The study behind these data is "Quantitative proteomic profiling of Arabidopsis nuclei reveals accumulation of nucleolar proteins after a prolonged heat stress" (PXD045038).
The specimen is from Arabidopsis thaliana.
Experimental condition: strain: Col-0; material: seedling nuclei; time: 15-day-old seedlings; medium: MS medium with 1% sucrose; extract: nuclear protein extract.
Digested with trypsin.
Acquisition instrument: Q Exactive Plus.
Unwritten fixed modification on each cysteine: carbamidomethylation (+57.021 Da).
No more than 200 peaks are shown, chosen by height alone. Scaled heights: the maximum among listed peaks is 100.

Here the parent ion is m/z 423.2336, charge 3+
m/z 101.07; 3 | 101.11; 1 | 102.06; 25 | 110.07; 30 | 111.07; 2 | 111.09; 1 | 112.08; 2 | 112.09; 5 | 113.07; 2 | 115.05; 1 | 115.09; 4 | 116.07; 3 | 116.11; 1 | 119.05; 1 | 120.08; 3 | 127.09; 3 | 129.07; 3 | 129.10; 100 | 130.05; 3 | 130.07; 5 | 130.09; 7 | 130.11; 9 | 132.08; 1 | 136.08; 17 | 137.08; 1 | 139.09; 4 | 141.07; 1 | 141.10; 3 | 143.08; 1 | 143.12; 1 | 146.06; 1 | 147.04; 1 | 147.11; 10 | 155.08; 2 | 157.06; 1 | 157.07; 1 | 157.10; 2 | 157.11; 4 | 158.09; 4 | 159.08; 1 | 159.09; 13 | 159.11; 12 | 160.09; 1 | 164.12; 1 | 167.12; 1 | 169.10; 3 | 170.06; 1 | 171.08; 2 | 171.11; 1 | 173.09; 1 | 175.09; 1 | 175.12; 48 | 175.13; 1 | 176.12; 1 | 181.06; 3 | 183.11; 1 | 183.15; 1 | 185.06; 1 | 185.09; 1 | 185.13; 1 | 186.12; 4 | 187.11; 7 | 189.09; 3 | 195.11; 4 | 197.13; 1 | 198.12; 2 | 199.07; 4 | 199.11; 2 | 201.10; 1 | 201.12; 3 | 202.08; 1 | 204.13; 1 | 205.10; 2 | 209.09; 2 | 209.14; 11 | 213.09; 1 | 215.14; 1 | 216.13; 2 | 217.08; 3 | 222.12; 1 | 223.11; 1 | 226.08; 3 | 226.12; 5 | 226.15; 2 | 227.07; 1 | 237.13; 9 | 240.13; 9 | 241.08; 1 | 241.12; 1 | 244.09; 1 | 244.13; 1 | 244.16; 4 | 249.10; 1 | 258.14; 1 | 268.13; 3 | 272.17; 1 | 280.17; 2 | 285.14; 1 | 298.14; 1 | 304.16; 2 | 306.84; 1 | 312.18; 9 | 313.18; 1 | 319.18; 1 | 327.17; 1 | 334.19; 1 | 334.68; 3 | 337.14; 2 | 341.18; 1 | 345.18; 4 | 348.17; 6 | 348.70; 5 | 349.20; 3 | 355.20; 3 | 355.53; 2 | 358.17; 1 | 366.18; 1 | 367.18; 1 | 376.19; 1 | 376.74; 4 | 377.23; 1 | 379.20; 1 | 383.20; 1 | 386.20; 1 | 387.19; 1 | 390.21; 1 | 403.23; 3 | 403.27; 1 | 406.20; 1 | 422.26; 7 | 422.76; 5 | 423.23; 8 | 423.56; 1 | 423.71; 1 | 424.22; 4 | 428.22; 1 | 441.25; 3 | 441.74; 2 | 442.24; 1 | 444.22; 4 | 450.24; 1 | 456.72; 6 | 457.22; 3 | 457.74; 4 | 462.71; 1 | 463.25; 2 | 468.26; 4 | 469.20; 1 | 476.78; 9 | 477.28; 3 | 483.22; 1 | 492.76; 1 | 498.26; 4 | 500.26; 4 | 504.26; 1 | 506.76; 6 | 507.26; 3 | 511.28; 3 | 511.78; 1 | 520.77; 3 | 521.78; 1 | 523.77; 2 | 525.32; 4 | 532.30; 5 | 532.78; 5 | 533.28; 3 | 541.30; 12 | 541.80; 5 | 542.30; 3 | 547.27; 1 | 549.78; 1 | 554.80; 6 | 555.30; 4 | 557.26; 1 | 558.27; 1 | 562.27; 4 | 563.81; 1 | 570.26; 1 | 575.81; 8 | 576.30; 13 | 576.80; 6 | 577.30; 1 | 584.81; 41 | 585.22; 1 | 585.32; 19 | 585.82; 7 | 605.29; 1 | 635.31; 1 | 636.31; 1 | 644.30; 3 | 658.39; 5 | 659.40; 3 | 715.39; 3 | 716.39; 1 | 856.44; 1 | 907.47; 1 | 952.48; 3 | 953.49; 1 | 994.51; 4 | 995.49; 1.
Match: VSEAEARPPRR
Match confidence: 99%
Mods: none | Chemical formula: C52H90N20O17 | Theoretical neutral mass: 1266.6793 Da | Mass error: -0.2 ppm | Intensity explained: 31%
Labelled peaks: E immonium 102.06 | R-NH3 immonium 112.09 | y1-H2O 157.11 | y1-NH3 158.09 | a2 159.11 | b2-H2O 169.10 | y1 175.12 | y1 isotope 176.12 | b2 187.11 | b3-H2O 298.14 | y6(2+) 376.74 | y6(2+) isotope 377.23 | b4 387.19 | y10(3+) 390.21 | parent(3+) 423.23 | parent(3+) isotope 423.56 | y7(2+) 441.25 | y8-NH3(2+) 468.26 | y8(2+) 476.78 | y8(2+) isotope 477.28 | y4 525.32 | y9-H2O(2+) 532.30 | y9-NH3(2+) 532.78 | y9-NH3(2+) isotope 533.28 | y9(2+) 541.30 | y9(2+) isotope 541.80 | y9(2+) 2nd isotope 542.30 | y10-H2O(2+) 575.81 | y10-NH3(2+) 576.30 | y10-NH3(2+) isotope 576.80 | y10-NH3(2+) 2nd isotope 577.30 | y10(2+) 584.81